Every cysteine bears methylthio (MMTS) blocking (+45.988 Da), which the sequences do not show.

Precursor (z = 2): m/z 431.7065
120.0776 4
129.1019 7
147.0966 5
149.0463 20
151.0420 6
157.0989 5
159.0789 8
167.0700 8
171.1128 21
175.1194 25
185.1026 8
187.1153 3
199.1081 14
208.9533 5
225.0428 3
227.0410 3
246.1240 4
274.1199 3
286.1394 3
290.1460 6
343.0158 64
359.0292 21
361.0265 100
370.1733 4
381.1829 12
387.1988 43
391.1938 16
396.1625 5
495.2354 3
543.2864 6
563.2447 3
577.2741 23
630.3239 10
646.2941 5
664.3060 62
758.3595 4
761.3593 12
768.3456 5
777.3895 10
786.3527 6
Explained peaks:
- 175.1194: y1 +R
- 290.1460: y2 +D
- 391.1938: y3 +T
- 577.2741: y4 +W
- 664.3060: y5 +S
- 761.3593: y6 +P
- 381.1829: y6^2
- 199.1081: b2 +TP
- 286.1394: b3 +S
- 646.2941: y5-H2O
- 171.1128: a2
Ranking:
#1 TPSWTDR | confident, 99%
Molecular formula: C37H55N11O13
Bond coverage: 6 of 6
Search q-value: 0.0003
Measured neutral mass: 861.398 Da

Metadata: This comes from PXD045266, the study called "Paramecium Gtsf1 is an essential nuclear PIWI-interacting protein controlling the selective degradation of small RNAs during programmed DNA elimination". The biological material was derived from Paramecium triaurelia. Sample conditions: strain: 51; material: whole cells; time: about 1.5 h before onset of autogamy; extract: anti-FLAG immunoprecipitation. Cleavage enzyme: trypsin. MS instrument: LTQ Orbitrap Elite.